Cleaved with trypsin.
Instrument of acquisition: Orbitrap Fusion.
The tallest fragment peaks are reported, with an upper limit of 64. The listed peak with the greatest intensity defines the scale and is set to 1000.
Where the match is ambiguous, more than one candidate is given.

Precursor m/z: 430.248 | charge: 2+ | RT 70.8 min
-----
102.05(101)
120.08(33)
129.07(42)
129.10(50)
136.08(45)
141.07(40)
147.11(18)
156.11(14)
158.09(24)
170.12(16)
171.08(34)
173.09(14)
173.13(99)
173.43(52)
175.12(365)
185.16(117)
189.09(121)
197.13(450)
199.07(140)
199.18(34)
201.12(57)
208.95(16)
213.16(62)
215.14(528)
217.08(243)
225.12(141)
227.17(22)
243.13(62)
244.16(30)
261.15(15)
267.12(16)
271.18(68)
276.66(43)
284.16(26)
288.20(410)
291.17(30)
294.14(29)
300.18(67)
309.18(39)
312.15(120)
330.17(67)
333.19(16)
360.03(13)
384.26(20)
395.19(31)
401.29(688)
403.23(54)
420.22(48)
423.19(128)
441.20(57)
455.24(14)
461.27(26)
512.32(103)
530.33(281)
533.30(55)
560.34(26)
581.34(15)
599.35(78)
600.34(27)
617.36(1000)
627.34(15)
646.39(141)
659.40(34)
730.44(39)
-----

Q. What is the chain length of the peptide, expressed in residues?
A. 7 amino acid residues.

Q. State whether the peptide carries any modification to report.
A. Modifications to report: none.

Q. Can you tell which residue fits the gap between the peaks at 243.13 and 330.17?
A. Gap: 87.04 | Match: serine (S) | Residue mass: 87.03

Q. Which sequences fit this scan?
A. ELSEIIR
Est. probability: 99%

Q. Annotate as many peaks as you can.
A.
  175.12 y1 +R
  288.20 y2 +I
  401.29 y3 +I
  530.33 y4 +E
  617.36 y5 +S
  309.18 y5^2+
  730.44 y6 +L
  243.13 b2 +EL
  330.17 b3 +S
  158.09 y1-NH3
  271.18 y2-NH3
  384.26 y3-NH3
  512.32 y4-H2O
  599.35 y5-H2O
  300.18 y5-H2O^2+
  225.12 b2-H2O
  312.15 b3-H2O
  441.20 b4-H2O
  102.05 a1
  215.14 a2
  173.13 int LS-CO
  189.09 int SE-CO
  199.07 int SE-H2O
  199.18 int II-CO
  201.12 int LS
  217.08 int SE
  227.17 int II